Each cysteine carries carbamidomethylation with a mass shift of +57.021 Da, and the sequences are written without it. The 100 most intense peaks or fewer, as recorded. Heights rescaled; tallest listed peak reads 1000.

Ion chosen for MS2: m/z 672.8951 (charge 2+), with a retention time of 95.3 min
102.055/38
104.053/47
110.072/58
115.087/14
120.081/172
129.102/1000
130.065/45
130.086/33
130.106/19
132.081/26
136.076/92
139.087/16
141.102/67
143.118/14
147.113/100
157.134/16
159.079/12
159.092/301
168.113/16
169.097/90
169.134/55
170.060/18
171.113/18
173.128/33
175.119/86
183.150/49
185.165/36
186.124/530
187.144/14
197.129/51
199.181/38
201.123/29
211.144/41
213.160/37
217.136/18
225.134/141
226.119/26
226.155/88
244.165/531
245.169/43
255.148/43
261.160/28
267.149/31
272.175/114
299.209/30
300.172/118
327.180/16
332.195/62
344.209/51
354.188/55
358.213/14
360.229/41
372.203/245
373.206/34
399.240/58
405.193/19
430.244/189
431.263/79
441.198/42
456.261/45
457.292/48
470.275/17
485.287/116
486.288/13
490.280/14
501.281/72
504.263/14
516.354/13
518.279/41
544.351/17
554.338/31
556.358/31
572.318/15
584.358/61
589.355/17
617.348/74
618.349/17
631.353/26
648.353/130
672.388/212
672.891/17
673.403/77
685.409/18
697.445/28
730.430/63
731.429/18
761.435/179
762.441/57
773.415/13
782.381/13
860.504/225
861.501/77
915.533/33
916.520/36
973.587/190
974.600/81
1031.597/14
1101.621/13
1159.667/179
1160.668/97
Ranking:
#1 GKWLVLFAWPK: 0.99
Chemical formula: C70H101N15O12
Monoisotopic mass: 1343.7754 Da
Matched intensity: 73%
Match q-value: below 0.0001
Protein match: Alkyl hydroperoxide reductase C (ahpC, Q1DC07)
Species: Myxococcus xanthus
Order taken from the database: G1-K2
Labelled peaks: 129.102 y1-H2O, 244.165 y2, 186.124 b2, 159.092 imm. W, 372.203 b3, 860.504 y7, 973.587 y8, 430.244 y3, 761.435 y6, 1159.667 y9, 120.081 imm. F, 648.353 y5, 300.172 int WL, 485.287 b4, 272.175 int WL-CO, 147.113 y1, 1160.668 y9 isotope, 169.097 b2-NH3, 226.155 y2-H2O, 431.263 int VLFA, 861.501 y7 isotope, 501.281 y4, 332.195 int LFA, 584.358 b5, 399.240 int WLV, 762.441 y6 isotope, 354.188 b3-H2O, 344.209 a3, 457.292 a4, 245.169 y2 isotope, 518.279 int LFAW, 360.229 int VLF, 213.160 int LV, 185.165 int LV-CO, 373.206 b3 isotope, 130.086 y1-NH3, 556.358 a5, 697.445 b6, 261.160 int LF, 405.193 int FAW, 130.106 y1-H2O isotope, 672.891 precursor++, 168.113 b2-H2O, 1101.621 b9, 486.288 b4 isotope

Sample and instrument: The sample was obtained from Myxococcus xanthus DK 1622. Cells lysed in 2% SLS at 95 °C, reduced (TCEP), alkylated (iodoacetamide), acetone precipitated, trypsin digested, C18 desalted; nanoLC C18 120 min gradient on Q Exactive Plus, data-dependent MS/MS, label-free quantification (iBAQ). Recorded for this sample: strain: DK1622 derivative. Digestion enzyme: trypsin.